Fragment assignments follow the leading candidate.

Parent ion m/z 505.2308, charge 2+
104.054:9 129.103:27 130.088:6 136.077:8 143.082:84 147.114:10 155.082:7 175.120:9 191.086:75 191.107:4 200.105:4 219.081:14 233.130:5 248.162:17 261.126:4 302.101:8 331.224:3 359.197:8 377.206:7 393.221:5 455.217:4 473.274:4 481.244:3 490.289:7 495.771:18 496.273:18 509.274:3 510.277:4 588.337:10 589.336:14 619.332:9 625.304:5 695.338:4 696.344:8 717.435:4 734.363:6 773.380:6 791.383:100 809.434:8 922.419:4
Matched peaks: 147.114 = y_1, 248.162 = y_2, 377.206 = y_3, 490.289 = y_4, 619.332 = y_5, 734.363 = y_6, 791.383 = y_7, 922.419 = y_8, 219.081 = b_2, 129.103 = y_1-H2O, 130.088 = y_1-NH3, 359.197 = y_3-H2O, 191.086 = a_2, 302.101 = GDE internal, 104.054 = immonium M
First choice: SMGDEIETK (prob. 99%)
Modified residues: none
Precursor mass error: +3.6 ppm
Protein: Adenylate cyclase (C3Y92_11435, A0A4P6HRA0)
Neutral mass: 1008.447 Da

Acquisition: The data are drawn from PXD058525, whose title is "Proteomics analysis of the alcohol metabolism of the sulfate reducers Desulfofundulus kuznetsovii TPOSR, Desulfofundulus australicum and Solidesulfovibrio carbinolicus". Conditions of this sample: material: cells; genotype: wild type; treatment: electron donor: ethanol; dose: 20 mM; medium: sulfate basal medium with cobalt and vitamin B12; time: mid-exponential phase. Protease used: trypsin. How were the spectra acquired? On Orbitrap Exploris 480, using HCD.